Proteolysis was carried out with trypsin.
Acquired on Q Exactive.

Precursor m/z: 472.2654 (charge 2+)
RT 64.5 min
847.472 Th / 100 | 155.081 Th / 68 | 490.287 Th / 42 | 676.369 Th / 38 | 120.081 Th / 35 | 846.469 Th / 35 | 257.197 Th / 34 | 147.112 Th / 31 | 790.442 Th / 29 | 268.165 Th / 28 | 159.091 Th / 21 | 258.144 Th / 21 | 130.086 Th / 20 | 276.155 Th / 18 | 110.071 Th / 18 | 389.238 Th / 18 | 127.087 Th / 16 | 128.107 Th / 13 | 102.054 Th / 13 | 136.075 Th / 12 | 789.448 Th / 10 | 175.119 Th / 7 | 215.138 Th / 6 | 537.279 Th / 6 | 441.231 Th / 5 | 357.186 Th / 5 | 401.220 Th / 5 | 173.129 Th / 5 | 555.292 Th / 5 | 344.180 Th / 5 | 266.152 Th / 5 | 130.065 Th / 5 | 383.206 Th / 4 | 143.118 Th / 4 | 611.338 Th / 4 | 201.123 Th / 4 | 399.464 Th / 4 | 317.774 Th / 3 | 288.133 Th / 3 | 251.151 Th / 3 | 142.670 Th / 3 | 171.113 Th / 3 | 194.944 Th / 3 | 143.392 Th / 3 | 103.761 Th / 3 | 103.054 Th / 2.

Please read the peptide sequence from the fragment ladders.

The precursor at m/z 472.2654 with charge 2+ has a neutral mass of 942.516 Da.

y series from the C-terminal end, starting value H2O + H+ (19.018):
y1 147.112: +128.094 = K
y2 276.155: +129.043 = E
y3 389.238: +113.083 = L/I
y4 490.287: +101.049 = T
y5 676.369: +186.082 = W
y6 789.448: +113.079 = L/I
y7 846.469: +57.021 = G
Subtract the last y ion from the whole peptide (MH+): 97.05 = P

b series, N-terminal end first, starting from the mass of a proton (1.007):
b2 155.081: +154.074 = possibly G + P (order not shown)
b3 268.165: +113.084 = L/I
b5 555.292: +287.127 = possibly M + R, or T + W (order not shown)
From the last b ion up to MH+ less water: 370.22 = a gap, left open

The peptide matched here is PGLWTLEK; its mass is calculated as 942.517 Da. The ladders do not distinguish L from I.

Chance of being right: 0.99
Peak assignments:
m/z 147.11: y1+
m/z 276.16: y2+
m/z 389.24: y3+
m/z 490.29: y4+
m/z 676.37: y5+
m/z 789.45: y6+
m/z 846.47: y7+
m/z 155.08: b2+
m/z 268.17: b3+
m/z 555.29: b5+
m/z 130.09: y1-NH3+
m/z 258.14: y2-H2O+
m/z 537.28: b5-H2O+
m/z 127.09: a2+
m/z 143.12: internal-GL-CO
m/z 171.11: internal-GL
m/z 215.14: internal-TL
m/z 288.13: internal-WT
m/z 344.18: internal-TLE
m/z 383.21: internal-LWT-H2O
m/z 401.22: internal-LWT
m/z 102.05: Imm-E
m/z 159.09: Imm-W